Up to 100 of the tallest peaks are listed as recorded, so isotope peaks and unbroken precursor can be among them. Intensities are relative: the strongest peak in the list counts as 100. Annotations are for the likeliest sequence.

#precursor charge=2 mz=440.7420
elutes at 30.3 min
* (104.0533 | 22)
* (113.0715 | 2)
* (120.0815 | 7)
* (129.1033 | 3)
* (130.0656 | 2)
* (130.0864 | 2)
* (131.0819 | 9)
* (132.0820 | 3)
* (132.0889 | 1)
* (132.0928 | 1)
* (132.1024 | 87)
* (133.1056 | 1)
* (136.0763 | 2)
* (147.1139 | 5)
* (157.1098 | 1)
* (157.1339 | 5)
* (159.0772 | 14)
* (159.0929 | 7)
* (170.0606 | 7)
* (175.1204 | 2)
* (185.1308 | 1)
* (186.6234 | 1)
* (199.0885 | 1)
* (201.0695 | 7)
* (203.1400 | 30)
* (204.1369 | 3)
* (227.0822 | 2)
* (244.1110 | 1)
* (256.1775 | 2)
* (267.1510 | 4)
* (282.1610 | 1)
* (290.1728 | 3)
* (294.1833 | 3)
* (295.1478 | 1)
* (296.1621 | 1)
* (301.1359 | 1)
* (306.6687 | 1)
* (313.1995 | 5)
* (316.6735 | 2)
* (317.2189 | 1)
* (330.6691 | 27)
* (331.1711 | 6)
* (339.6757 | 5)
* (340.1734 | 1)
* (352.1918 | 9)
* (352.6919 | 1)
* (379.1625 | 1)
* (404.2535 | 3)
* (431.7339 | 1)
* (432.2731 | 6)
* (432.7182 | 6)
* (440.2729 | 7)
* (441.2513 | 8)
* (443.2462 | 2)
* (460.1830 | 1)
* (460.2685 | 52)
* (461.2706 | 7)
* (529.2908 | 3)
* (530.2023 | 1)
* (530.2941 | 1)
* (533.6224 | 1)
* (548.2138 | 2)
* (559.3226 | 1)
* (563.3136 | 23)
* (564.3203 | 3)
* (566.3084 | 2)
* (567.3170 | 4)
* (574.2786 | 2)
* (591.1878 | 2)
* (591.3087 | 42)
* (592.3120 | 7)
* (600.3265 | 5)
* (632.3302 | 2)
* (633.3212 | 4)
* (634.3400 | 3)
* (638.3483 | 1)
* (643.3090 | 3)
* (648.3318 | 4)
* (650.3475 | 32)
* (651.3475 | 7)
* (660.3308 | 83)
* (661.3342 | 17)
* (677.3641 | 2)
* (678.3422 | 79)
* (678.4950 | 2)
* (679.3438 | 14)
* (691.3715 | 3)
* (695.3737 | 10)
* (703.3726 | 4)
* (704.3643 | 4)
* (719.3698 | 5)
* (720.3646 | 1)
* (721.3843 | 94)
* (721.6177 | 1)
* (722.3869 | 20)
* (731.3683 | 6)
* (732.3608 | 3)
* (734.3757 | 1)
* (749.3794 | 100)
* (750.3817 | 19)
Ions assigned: 749.38 is b7, 721.38 is a7, 132.10 is y1, 660.33 is b6-H2O, 678.34 is b6, 460.27 is b4, 591.31 is b5, 650.35 is a6, 203.14 is y2, 330.67 is b6-H2O++, 563.31 is a5, 104.05 is Imm-M, 722.39 is a7 iso1, 750.38 is b7 iso1, 661.33 is b6-H2O iso1, 159.08 is SA internal, 679.34 is b6 iso1, 131.08 is SA-CO internal, 120.08 is Imm-F, 592.31 is b5 iso1, 461.27 is b4 iso1, 651.35 is a6 iso1, 432.27 is a4, 331.17 is b6-H2O++ iso1, 731.37 is b7-H2O, 313.20 is b3, 339.68 is b6++, 564.32 is a5 iso1, 290.17 is y3, 256.18 is b2, 443.25 is b4-NH3, 574.28 is b5-NH3, 133.11 is y1 iso1, 431.73 is precursor-H2O++, 185.13 is y2-H2O, 296.16 is b5++
Shortlist: {"RVGFMSAL": 0.99}
Intensity explained: 82%
Backbone bonds with an ion: 6 of 7
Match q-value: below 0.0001
Protein's organism: Nitratidesulfovibrio vulgaris
Stretches of unproven order: R1-V2

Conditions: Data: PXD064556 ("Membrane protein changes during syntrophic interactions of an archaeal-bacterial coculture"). Species in the dataset: Nitratidesulfovibrio vulgaris str. Hildenborough and Methanococcus maripaludis S2. Sample details: material: whole cells; medium: CCMA medium, anaerobic, 37 °C; time: stationary phase. The proteins had been digested by trypsin. Fragmentation by HCD; spectra measured on Orbitrap Exploris 480.